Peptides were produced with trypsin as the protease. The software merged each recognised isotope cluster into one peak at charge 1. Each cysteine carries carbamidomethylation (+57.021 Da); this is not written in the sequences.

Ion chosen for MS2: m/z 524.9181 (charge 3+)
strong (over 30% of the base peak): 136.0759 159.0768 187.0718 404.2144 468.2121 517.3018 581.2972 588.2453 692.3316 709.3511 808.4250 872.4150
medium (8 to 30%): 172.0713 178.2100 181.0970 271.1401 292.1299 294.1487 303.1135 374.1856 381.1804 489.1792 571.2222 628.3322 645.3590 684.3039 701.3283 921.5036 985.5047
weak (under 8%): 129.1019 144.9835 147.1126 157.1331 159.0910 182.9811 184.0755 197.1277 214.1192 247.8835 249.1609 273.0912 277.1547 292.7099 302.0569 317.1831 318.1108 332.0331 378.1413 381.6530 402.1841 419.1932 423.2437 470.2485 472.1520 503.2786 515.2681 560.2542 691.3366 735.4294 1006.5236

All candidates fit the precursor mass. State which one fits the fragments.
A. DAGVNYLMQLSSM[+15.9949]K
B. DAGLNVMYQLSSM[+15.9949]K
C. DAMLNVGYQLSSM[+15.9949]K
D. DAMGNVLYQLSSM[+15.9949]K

Choice D (DAMGNVLYQLSSM[+15.9949]K). Matching b and y ions: 7 for A, 9 for B, 11 for C and 13 for D.

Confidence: 0.99
Peak assignments:
m/z 129.10: y1-H2O
m/z 136.08: imm(Y)
m/z 147.11: y1
m/z 159.08: a2
m/z 172.07: GN internal
m/z 187.07: b2
m/z 214.12: NV internal
m/z 249.16: LY-CO internal
m/z 271.14: GNV internal
m/z 277.15: LY internal
m/z 292.13: YQ internal
m/z 294.15: y2
m/z 303.11: MGN internal
m/z 317.18: y3-CH4SO
m/z 318.11: b3
m/z 381.18: y3
m/z 402.18: MGNV internal
m/z 404.21: y4-CH4SO
m/z 468.21: y4
m/z 472.15: b5-NH3
m/z 489.18: b5
m/z 517.30: y5-CH4SO
m/z 560.25: a6
m/z 571.22: b6-NH3
m/z 581.30: y5
m/z 588.25: b6
m/z 645.36: y6-CH4SO
m/z 684.30: b7-NH3
m/z 692.33: y6-NH3
m/z 701.33: b7
m/z 709.35: y6
m/z 808.43: y7-CH4SO
m/z 872.42: y7
m/z 921.50: y8-CH4SO
m/z 985.50: y8